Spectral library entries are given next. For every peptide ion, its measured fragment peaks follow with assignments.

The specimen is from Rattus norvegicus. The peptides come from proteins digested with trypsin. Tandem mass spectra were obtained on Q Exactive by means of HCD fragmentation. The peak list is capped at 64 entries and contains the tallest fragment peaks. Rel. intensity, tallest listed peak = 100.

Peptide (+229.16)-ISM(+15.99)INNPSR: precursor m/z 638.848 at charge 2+
158.094 2 y(1)-NH3
173.151 2
175.120 9 y(1)
185.094 1
186.154 2
230.170 20 intact tag
245.124 1 y(2)-NH3
287.228 2
315.259 9 a(1)
342.177 7 y(3)-NH3
343.254 7 b(1)
357.188 1
359.207 3 y(3)
360.281 2
376.276 1
402.291 2 a(2)
413.214 1
430.286 4 b(2)
456.220 2 y(4)-NH3
513.324 3 b(3)-CH4SO
527.257 3
543.300 2
570.264 1 y(5)-NH3
571.330 3
572.397 6
577.322 2 b(3)
578.817 6
587.289 1 y(5)
597.843 5
606.848 100 precursor-CH4SO++
626.407 3 b(4)-CH4SO
631.335 5
700.373 2 y(6)
740.450 4 b(5)-CH4SO
757.393 3
761.354 1
783.410 2 y(7)-CH4SO
826.499 2
837.467 1
854.493 8 b(6)-CH4SO
860.425 1
870.443 12 y(8)-CH4SO
918.492 1 b(6)
919.422 1
983.527 3
1038.569 1
1040.550 2
1047.699 1
1055.565 5
1056.564 6
1057.573 12
1058.572 14
1118.739 3
1119.737 4
1121.743 3
1122.517 1
1123.517 2
Estimated confidence: 0.99

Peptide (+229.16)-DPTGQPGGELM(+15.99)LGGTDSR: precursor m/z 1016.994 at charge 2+
109.440 4
109.444 3
158.092 3 y(1)-NH3
173.149 3
175.119 9 y(1)
199.107 3 int(PT)
230.170 21 intact tag
245.124 6 y(2)-NH3
248.181 2
262.151 72 y(2)
273.155 3
273.212 17
317.202 4 a(1)
341.145 4 int(PGGE)
344.193 2
345.197 86 b(1)
356.193 2
377.177 3 y(3)
384.187 5 int(PTGQ)
442.249 3 b(2)
454.229 3 int(PGGEL)
515.303 4 a(3)
535.247 2 y(5)
537.266 2
543.297 7 b(3)
592.268 6 y(6)
600.318 12 b(4)
617.345 10
700.382 20 a(5)
705.353 6 y(7)
728.377 44 b(5)
788.390 5 y(8)-CH4SO
812.898 2
882.452 3 b(7)
901.473 7 y(9)-CH4SO
939.472 2 b(8)
949.954 12
962.980 4
963.971 2
975.988 6
980.467 3
984.993 100 precursor-CH4SO++
1007.986 3 precursor-H2O++
1009.480 4
1040.518 2 a(9)
1068.514 10 b(9)
1087.535 3 y(11)-CH4SO
1144.559 4 y(12)-CH4SO
1153.605 3 a(10)
1181.597 6 b(10)
1224.584 3
1241.611 42 y(13)-CH4SO
1264.635 4 b(11)-CH4SO
1305.608 8 y(13)
1426.690 6 y(15)-CH4SO
1527.736 3 y(16)-CH4SO
1580.772 2
1606.781 3
1624.792 42 y(17)-CH4SO
1688.790 5 y(17)
1707.840 7 b(16)-CH4SO
1739.815 3
1811.856 3
1813.865 5
Estimated confidence: 0.99

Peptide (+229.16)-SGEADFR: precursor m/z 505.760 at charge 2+
102.055 2 immonium E
110.071 2
112.087 4 immonium R-NH3
115.087 4
116.071 4
120.081 23 immonium F
157.108 2 y(1)-H2O
158.092 12 y(1)-NH3
173.150 3
175.119 27 y(1)
186.153 2
190.097 9
230.170 19 intact tag
262.155 2
287.150 2
289.207 3 a(1)
305.161 12 y(2)-NH3
317.202 7 b(1)
322.187 100 y(2)
354.178 4
359.214 2
376.276 2
417.266 2
420.189 1 y(3)-NH3
437.214 2 y(3)
445.261 10
456.805 8
472.753 3
473.328 1
546.309 5 a(4)
573.310 1
574.303 10 b(4)
591.330 2
600.309 2
602.314 1
617.346 8
658.362 1
671.319 2 b(5)-H2O
689.330 53 b(5)
694.312 2 y(6)
781.347 3
838.371 4
839.478 2
853.384 4
854.386 6
855.395 9
856.392 9
Estimated confidence: 0.85

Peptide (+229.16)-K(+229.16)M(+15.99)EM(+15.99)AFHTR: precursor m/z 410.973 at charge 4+
110.071 100 immonium H
120.081 98 immonium F
158.092 7 y(1)-NH3
161.002 21
162.998 13
175.119 41 y(1)
178.965 7
198.111 11 y(3)-H2O++
207.116 34 y(3)++
223.001 29
230.170 25 intact tag
238.968 19
251.652 7
259.139 7 y(2)-NH3
267.174 7
272.937 9
274.187 9
276.166 45 y(2)
280.220 23
285.134 10 int(FH)
294.217 23 b(1)++
294.853 9
309.199 6
316.987 19
321.738 6
335.736 21
349.712 9
357.464 9
357.713 10
358.224 9
361.218 6
367.735 21 b(2)++
373.251 7
373.462 7
374.470 16
374.720 11
378.972 43
379.222 16
386.260 22
390.468 10
393.232 9
394.972 14 precursor-CH4SO++++
395.219 14 y(3)-H2O
400.257 62
400.551 6
413.225 71 y(3)
418.257 7
427.778 12
432.257 40 b(3)++
441.776 24
463.296 29
473.775 27
477.294 40
482.254 8
495.296 11
505.774 8 b(4)++
509.293 18
527.294 7
536.829 16
538.353 6
550.828 11
560.293 25 y(4)
589.291 7
631.331 13 y(5)
Estimated confidence: 0.99